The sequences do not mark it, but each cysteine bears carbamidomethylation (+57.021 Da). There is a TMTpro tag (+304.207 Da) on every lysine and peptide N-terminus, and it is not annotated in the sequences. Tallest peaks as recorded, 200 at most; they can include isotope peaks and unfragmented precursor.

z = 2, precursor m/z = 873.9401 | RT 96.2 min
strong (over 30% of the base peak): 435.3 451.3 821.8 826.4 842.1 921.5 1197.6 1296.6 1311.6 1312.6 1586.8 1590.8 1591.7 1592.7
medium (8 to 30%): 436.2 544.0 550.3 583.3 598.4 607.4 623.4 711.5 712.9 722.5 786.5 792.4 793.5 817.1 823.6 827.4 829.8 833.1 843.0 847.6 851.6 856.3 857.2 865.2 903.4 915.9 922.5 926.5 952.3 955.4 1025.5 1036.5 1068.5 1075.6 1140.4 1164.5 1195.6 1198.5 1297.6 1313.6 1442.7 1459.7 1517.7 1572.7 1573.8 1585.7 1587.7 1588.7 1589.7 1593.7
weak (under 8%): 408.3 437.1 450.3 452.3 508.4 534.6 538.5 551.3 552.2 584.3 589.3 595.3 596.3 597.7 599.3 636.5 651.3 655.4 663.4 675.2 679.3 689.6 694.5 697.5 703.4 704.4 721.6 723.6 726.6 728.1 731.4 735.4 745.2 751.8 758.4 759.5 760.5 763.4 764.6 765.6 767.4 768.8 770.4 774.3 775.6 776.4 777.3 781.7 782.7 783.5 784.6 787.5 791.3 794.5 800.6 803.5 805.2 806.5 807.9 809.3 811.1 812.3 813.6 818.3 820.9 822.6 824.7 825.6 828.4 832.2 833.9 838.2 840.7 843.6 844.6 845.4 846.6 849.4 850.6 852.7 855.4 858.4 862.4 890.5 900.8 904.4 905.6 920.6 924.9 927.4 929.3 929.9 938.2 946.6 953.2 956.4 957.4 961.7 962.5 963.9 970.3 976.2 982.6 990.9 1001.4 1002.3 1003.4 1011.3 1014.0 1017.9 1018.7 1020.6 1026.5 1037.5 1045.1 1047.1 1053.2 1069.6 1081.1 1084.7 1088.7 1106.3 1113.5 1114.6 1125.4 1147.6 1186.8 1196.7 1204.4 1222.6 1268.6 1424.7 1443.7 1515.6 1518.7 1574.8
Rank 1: MFQDEIEDFLR (99%)
PTMs: only the fixed ones; Monoisotopic mass: 1745.8619 Da; Mass error: +2.1 ppm; Cleavages seen: 10 of 10; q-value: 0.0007; Protein's organism: Homo sapiens; Cleavage: one end was not made by the enzyme; Order not shown by the fragments: none
Peak assignments:
* 435.3 = y3
* 550.3 = y4
* 679.3 = y5
* 792.4 = y6
* 921.5 = y7
* 1036.5 = y8
* 1164.5 = y9
* 1311.6 = y10
* 436.2 = b1
* 583.3 = b2
* 711.5 = b3
* 826.4 = b4
* 955.4 = b5
* 1068.5 = b6
* 1197.6 = b7
* 1312.6 = b8
* 1459.7 = b9
* 1572.7 = b10
* 903.4 = y7-H2O
* 1442.7 = b9-NH3
* 408.3 = a1
* 865.2 = precursor-H2O++
* 437.1 = b1 M+1
* 551.3 = y4 M+1
* 584.3 = b2 M+1
* 793.5 = y6 M+1
* 827.4 = b4 M+1
* 922.5 = y7 M+1
* 956.4 = b5 M+1
* 1037.5 = y8 M+1
* 1069.6 = b6 M+1
* 1198.5 = b7 M+1
* 1313.6 = b8 M+1
* 1443.7 = b9-NH3 M+1
* 1573.8 = b10 M+1

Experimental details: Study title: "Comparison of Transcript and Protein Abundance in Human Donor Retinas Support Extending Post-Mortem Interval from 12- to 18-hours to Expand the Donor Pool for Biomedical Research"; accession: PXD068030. This sample is of Homo sapiens origin. Recorded for this sample: material: retina (macular punch inferior to fovea); mixed in multiplex: post-mortem interval 12 h and 18 h, 7 donors; fraction: high pH fraction 24% acetonitrile. For digestion, trypsin was used. MS2 spectra: CID, acquired on Orbitrap Eclipse. MS2 resolution: low (0.5 m/z tolerance).